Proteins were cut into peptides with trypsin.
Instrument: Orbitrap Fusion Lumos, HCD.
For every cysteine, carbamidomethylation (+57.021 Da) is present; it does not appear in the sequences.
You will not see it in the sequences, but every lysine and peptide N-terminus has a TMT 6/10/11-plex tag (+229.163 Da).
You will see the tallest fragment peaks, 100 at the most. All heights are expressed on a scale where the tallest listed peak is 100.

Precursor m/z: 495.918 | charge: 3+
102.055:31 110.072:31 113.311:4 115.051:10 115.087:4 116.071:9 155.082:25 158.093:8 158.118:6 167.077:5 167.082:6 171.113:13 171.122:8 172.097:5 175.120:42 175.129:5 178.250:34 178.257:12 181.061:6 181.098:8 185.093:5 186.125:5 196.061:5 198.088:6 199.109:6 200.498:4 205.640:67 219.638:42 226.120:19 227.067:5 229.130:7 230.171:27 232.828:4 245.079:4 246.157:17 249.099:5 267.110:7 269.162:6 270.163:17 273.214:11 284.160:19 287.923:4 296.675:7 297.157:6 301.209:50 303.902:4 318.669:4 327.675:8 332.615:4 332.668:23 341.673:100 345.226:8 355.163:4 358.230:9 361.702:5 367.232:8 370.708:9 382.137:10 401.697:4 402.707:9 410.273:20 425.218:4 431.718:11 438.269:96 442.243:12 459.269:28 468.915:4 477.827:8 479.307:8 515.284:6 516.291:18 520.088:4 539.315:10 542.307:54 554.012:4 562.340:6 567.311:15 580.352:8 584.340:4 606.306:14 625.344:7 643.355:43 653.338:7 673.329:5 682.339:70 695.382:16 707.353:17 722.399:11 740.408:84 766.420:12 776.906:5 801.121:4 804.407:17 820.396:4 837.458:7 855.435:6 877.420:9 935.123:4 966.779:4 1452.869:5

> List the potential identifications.
  AHEDPTM(+15.99)NVAR, 99%

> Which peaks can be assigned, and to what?
102.055 Imm-E; 110.072 Imm-H; 158.093 y1-NH3; 171.113 internal VA; 175.120 y1; 181.098 internal PT-H2O; 199.109 internal PT; 219.638 b2(2+); 227.067 internal ED-H2O; 229.130 y2-NH3; 230.171 tag ion; 245.079 internal ED; 246.157 y2; 249.099 internal HE-H2O; 267.110 internal HE; 273.214 a1; 284.160 b3(2+); 301.209 b1; 332.668 b4-H2O(2+); 341.673 b4(2+); 345.226 y3; 370.708 y7-CH4SO(2+); 382.137 internal HED; 402.707 y7(2+); 410.273 a2; 431.718 b6-H2O(2+); 438.269 b2; 442.243 y4-NH3; 459.269 y4; 539.315 a3; 542.307 y5-CH4SO; 567.311 b3; 606.306 y5; 643.355 y6-CH4SO; 682.339 b4; 707.353 y6; 740.408 y7-CH4SO; 804.407 y7; 855.435 y8-CH4SO

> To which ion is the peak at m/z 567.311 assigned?
m/z 567.311 is assigned as b3, that is, the first 3 residues (AHE), charge 1+.

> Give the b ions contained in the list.
b1, b2, b3 and b4.

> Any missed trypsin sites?
Zero.

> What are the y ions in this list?
y1, y2, y3, y4, y5, y6 and y7.